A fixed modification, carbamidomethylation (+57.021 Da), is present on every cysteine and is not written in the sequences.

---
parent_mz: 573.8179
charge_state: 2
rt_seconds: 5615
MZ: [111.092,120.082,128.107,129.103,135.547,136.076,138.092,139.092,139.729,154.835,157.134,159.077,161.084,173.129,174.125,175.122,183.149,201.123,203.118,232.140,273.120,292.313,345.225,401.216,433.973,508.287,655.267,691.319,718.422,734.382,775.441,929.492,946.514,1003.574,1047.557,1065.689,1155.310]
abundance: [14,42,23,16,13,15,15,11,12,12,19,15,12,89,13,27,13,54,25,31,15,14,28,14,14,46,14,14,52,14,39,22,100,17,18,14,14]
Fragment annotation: 175.122 y1 +R, 232.140 y2 +G, 345.225 y3 +L, 508.287 y4 +Y, 718.422 y6 +PI, 775.441 y7 +G, 946.514 y9 +GN, 1047.557 y10 +T, 201.123 b2 +VT, 929.492 y9-NH3, 173.129 a2, 159.077 int(TG), 273.120 int(TGN), 136.076 immonium Y
Possible identities:
#1 VTGNGPIYLGR, 0.65
#2 VTGNGPIYIGR, 0.35
Leucine and isoleucine cannot be told apart here.
Measured neutral mass: 1145.621 Da

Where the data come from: Species: Physcomitrium patens. The sample: material: protonema; treatment: high light; time: 1 h; mixed genotypes: wild type background (plastid roGFP2 sensor line) and gr1 knockout. The proteins were cleaved with trypsin. The instrument was Q Exactive, and the fragmentation method was HCD.